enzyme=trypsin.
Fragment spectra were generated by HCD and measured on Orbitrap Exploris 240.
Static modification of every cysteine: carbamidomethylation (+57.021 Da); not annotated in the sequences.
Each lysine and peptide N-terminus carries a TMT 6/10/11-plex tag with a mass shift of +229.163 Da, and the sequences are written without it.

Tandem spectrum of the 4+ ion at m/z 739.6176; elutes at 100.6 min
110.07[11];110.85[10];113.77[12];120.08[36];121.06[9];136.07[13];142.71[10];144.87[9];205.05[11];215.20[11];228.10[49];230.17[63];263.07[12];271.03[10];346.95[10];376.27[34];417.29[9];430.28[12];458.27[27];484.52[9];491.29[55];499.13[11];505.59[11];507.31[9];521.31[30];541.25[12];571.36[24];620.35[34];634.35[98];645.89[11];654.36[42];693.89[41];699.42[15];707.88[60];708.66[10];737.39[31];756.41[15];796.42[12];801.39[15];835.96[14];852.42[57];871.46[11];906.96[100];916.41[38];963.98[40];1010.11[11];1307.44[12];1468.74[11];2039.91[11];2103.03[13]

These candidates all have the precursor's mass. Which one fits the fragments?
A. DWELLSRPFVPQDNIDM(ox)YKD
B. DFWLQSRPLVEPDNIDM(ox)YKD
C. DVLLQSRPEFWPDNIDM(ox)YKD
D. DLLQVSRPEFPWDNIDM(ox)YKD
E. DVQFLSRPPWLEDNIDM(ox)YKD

DLLQVSRPEFPWDNIDM(ox)YKD, candidate D. b and y ions matched: 6 for A, 6 for B, 9 for C, 13 for D and 6 for E.

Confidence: 99%
Labelled peaks: 120.08 Imm-F, 136.07 Imm-Y, 230.17 cleaved tag, 263.07 int DM(ox), 430.28 a2, 458.27 b2, 491.29 y2, 521.31 b7^2, 571.36 b3, 634.35 b9^2, 654.36 y3, 699.42 b4, 707.88 b10^2, 737.39 y4-64, 756.41 b11^2, 801.39 y4, 852.42 y5-64, 906.96 b13^2, 916.41 y5, 963.98 b14^2